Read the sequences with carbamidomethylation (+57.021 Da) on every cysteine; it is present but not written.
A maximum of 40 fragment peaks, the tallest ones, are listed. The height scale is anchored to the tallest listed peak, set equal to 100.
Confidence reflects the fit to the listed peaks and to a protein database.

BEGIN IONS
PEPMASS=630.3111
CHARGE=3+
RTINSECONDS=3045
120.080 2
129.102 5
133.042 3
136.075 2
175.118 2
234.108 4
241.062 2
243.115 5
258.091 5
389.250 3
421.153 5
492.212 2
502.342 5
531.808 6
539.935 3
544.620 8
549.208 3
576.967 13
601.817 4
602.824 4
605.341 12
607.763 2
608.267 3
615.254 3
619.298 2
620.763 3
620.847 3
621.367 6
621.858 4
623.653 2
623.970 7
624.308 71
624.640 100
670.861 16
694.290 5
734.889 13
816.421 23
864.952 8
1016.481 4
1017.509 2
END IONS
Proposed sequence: CPYQMFREFQLLTR, confident
Precursor mass error: -0.5 ppm
Share of listed intensity explained: 82%
Backbone bonds with an ion: 10 of 13
Precursor neutral mass: 1887.911 Da
Fragment annotation: immonium F = 120.080, a1 = 133.042, immonium Y = 136.075, y1 = 175.118, b2 = 258.091, y3 = 389.250, b3 = 421.153, b7++ = 492.212, y4 = 502.342, y8++ = 531.808, y12+++ = 544.620, b4 = 549.208, y13+++ = 576.967, y9++ = 605.341, prec-H2O+++ = 624.308, prec-NH3+++ = 624.640, y10++ = 670.861, b10++ = 694.290, y11++ = 734.889, y12++ = 816.421, y13++ = 864.952

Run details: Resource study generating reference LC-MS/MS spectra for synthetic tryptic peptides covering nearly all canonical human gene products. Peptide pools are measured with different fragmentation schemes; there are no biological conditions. Fragmented using HCD. No biological sample was used; the peptides were synthesised.